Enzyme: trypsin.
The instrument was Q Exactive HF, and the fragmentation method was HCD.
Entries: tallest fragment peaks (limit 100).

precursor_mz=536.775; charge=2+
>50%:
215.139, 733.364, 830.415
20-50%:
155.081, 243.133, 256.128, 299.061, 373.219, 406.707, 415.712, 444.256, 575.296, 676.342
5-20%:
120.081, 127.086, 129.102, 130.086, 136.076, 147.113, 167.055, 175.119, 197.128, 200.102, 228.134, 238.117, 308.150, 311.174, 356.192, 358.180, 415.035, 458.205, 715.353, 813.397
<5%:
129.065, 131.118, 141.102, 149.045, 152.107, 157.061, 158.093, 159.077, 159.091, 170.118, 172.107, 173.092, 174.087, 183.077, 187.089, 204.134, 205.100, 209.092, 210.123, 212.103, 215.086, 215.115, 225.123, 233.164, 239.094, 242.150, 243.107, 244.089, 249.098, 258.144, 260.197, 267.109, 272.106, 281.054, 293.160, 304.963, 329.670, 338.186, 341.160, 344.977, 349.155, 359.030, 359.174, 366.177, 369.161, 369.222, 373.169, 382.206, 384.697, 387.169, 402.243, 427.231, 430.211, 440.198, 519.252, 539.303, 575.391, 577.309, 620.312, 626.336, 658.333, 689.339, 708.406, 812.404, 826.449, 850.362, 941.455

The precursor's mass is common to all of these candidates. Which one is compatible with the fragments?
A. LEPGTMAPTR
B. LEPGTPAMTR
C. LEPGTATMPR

Choice A, LEPGTMAPTR. Matched b and y ions: 9 for A, 7 for B and 7 for C.

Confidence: 99%
Peak identities: y8 830.42, y7 733.36, a2 215.14, y4 444.26, y3 373.22, y8-H2O(2+) 406.71, y8(2+) 415.71, y6 676.34, y5 575.30, internal PG 155.08, internal PGT 256.13, b2 243.13, y1 175.12, y7-H2O 715.35, y3-NH3 356.19, internal PG-CO 127.09, y7-H2O(2+) 358.18, internal PGT-H2O 238.12, internal PGTMA 458.21, y8-NH3 813.40, y6-H2O(2+) 329.67, internal PGTM 387.17, y4-NH3 427.23, y8-H2O 812.40, y1-NH3 158.09, internal GT 159.08, b2-H2O 225.12, y6-H2O 658.33, y9-H2O 941.46
Likely interfering peptide: AQVQDNESLSHLNR [z=3] - b2 200.10, y3 402.24, y4 539.30, y5 626.34, y7 826.45